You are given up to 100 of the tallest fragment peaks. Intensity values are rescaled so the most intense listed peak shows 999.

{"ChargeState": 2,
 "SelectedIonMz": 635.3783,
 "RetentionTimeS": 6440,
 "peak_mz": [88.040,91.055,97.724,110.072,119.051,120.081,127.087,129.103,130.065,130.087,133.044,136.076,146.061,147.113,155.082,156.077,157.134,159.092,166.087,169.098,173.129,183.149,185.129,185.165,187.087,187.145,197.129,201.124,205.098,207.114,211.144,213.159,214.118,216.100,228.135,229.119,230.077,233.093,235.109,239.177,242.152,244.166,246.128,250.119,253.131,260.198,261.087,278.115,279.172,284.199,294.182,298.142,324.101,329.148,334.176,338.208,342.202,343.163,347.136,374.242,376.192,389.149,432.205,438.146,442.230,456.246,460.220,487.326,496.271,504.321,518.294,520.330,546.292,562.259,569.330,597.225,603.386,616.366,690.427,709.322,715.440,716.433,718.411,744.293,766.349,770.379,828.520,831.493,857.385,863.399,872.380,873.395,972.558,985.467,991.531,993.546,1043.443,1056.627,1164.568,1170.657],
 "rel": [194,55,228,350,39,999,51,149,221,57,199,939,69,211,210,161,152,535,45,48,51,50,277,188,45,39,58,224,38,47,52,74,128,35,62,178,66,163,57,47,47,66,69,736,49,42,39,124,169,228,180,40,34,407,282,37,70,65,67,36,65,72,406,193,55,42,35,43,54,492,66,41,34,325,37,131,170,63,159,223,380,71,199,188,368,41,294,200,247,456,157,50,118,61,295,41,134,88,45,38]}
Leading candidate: VNDLIVELNLK
Conf.: high
Modifications: none; Calculated monoisotopic mass: 1268.7340 Da; Share of listed intensity explained: 14%; Bond coverage: 10 of 10; Source protein: 5'-nucleotidase (NEMVEDRAFT_v1g243427, A7S7S9); Location: 141-151
Marked peaks:
| m/z | ion |
|---|---|
| 329.15 | b3 |
| 715.44 | y6 |
| 828.52 | y7 |
| 147.11 | y1 |
| 88.04 | imm. D |
| 129.10 | y1-H2O |
| 214.12 | b2 |
| 1056.63 | y9 |
| 616.37 | y5 |
| 130.09 | y1-NH3 |
| 442.23 | b4 |
| 487.33 | y4 |
| 260.20 | y2 |
| 1170.66 | y10 |
| 374.24 | y3 |

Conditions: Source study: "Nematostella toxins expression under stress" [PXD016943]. The sample was sourced from Nematostella vectensis. Sample conditions: material: whole polyps (3 females pooled); strain: North Carolina population; treatment: control (20 °C, normal conditions). Enzymatic digestion was performed using trypsin. Measured on Q Exactive (HCD).